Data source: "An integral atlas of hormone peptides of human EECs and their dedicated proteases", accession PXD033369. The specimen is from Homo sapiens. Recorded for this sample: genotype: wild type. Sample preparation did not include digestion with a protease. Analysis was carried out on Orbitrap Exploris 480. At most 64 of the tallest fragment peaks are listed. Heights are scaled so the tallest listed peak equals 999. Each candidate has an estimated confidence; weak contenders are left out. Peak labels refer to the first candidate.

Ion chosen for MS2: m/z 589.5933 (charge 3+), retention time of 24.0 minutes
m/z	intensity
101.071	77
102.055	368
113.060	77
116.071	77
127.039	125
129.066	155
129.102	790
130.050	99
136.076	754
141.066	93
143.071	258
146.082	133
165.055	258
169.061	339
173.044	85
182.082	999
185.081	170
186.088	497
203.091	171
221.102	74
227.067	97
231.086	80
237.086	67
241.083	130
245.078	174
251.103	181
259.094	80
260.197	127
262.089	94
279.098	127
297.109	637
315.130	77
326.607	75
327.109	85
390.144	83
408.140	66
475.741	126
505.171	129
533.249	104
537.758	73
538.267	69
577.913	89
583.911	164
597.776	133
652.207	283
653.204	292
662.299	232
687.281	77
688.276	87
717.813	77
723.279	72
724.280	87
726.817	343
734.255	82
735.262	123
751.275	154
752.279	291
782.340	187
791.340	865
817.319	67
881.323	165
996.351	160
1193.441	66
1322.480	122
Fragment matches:
y2 +KL	260.197
y8²⁺	475.741
y9²⁺ +D	533.249
y10²⁺ +E	597.776
y11²⁺ +E	662.299
y12²⁺ +E	726.817
y13²⁺ +E	791.340
b2 +GQ	186.088
b3 +E	315.130
y12-H2O²⁺	717.813
y13-H2O²⁺	782.340
b2-NH3	169.061
precursor-NH3³⁺	583.911
immonium Q	101.071
immonium E	102.055
Candidate peptides:
1. GQEEEEDNRDSSMKL (99%)
PTMs: none
Backbone bonds with an ion: 7 of 14
Source protein: Chromogranin-A (CHGA, P10645)
Location: 360-374
Species: Homo sapiens
Neutral mass: 1765.758 Da